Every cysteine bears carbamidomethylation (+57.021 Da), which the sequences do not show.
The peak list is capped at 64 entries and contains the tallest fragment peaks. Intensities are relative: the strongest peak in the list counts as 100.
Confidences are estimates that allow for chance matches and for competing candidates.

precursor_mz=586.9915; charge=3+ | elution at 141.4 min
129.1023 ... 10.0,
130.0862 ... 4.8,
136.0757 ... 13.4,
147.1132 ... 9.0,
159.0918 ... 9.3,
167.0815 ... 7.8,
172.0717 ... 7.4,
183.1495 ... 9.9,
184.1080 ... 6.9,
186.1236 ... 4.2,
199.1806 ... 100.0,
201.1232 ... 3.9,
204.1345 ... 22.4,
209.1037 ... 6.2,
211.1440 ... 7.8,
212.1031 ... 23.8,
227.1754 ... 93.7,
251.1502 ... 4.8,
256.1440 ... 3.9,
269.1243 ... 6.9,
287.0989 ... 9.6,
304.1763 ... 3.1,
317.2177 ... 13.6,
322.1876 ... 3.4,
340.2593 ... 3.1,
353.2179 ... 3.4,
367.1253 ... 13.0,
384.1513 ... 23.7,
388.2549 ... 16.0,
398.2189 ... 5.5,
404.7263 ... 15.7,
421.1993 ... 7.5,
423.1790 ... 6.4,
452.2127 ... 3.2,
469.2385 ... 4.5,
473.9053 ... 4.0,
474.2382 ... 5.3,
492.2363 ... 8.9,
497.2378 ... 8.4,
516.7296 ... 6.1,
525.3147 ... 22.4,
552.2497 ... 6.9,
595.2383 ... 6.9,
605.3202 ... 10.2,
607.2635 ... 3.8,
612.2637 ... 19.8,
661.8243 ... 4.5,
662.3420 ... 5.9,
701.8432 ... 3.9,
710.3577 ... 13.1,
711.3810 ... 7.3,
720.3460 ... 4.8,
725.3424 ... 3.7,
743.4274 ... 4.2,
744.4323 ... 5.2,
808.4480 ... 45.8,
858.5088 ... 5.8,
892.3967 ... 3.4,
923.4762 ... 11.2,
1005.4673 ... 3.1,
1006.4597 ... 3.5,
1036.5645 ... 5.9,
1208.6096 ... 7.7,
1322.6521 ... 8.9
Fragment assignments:
- 147.1132: y1 +K
- 204.1345: y2 +G
- 317.2177: y3 +L
- 388.2549: y4 +A
- 525.3147: y5 +H
- 808.4480: y7 +PW
- 404.7263: y7++
- 923.4762: y8 +D
- 1036.5645: y9 +I
- 1208.6096: y11 +GD
- 1322.6521: y12 +N
- 661.8243: y12++
- 710.3577: y13++ +P
- 473.9053: y13+++
- 227.1754: b2 +IL
- 340.2593: b3 +L
- 129.1023: y1-H2O
- 130.0862: y1-NH3
- 186.1236: y2-H2O
- 701.8432: y13-NH3++
- 199.1806: a2
- 172.0717: int(NG)
- 183.1495: int(LP-CO)
- 184.1080: int(PN-CO)
- 209.1037: int(HA)
- 211.1440: int(LP)
- 212.1031: int(PN)
- 269.1243: int(PNG)
- 287.0989: int(NGD)
- 322.1876: int(HAL)
- 384.1513: int(PNGD)
- 421.1993: int(PWH)
- 492.2363: int(PWHA)
- 497.2378: int(PNGDI)
- 605.3202: int(PWHAL)
- 612.2637: int(PNGDID)
- 662.3420: int(PWHALG)
- 159.0918: W immonium
- 474.2382: y13+++ isotope
Suggested sequence: ILLPNGDIDPWHALGK (0.99)
Modifications: none
Mass error: +3.5 ppm
Intensity explained: 81%
Bonds covered: 12 of 15
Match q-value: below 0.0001
Precursor neutral mass: 1757.953 Da
Stretches of unproven order: G6-D7, P10-W11

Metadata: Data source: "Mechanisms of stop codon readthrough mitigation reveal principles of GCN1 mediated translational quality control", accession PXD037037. Species in the dataset: Caenorhabditis elegans and Homo sapiens. Peptides were produced with trypsin as the protease. MS/MS on Q Exactive HF, fragmentation by HCD.